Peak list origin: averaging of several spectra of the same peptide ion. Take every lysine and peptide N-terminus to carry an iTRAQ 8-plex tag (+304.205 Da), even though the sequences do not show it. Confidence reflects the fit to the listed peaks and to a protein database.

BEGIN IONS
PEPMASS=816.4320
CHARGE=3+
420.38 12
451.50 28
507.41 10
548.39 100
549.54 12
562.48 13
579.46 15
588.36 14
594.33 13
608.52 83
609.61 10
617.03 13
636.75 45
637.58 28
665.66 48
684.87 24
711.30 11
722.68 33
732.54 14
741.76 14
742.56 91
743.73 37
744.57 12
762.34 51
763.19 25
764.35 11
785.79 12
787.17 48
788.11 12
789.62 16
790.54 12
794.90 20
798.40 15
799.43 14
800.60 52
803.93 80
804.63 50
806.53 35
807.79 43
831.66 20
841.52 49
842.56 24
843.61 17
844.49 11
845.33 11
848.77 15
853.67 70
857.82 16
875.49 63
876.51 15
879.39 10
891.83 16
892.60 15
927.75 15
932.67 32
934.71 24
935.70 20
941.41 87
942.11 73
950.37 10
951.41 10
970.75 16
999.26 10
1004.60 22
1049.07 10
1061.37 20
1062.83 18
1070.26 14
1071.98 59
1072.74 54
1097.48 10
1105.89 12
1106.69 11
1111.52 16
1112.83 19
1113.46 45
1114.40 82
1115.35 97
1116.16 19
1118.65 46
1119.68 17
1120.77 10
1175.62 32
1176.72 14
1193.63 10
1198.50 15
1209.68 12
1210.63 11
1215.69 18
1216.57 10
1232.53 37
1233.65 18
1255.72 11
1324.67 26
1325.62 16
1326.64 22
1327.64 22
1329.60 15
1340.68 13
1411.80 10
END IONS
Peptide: SDSPAIGWGGPGGYVYQK (confident, 99%)
Modifications: only the fixed ones | Formula: C98[13C]14H167N27[15N]2O32 | Matched intensity: 39% | Protein: Methylenetetrahydrofolate reductase (NADH) 1 (MTHFR1, Q9SE60) | Protein positions: 450-467 | Organism: Arabidopsis thaliana
Ion assignments: 451.50 y1, 507.41 b2, 579.46 y2, 588.36 b9²⁺, 594.33 b3, 617.03 b10²⁺, 636.75 y9²⁺, 665.66 y10²⁺ or b11²⁺, 722.68 b13²⁺, 742.56 y3, 743.73 y3 isotope, 762.34 b5, 763.19 b5 isotope, 787.17 y12²⁺, 803.93 b14²⁺, 841.52 y4, 842.56 y4 isotope, 853.67 b15²⁺, 875.49 b6, 876.51 b6 isotope, 927.75 y15²⁺, 932.67 b7, 999.26 b17²⁺, 1004.60 y5, 1118.65 y7, 1119.68 y7 isotope, 1175.62 b9, 1176.72 b9 isotope, 1215.69 y8, 1216.57 y8 isotope, 1232.53 b10, 1233.65 b10 isotope, 1329.60 b11 or y10

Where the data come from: Species of origin: Arabidopsis thaliana. For these spectra the fragmentation method was CID. Fragment masses are of low resolution, good to about 0.5 m/z.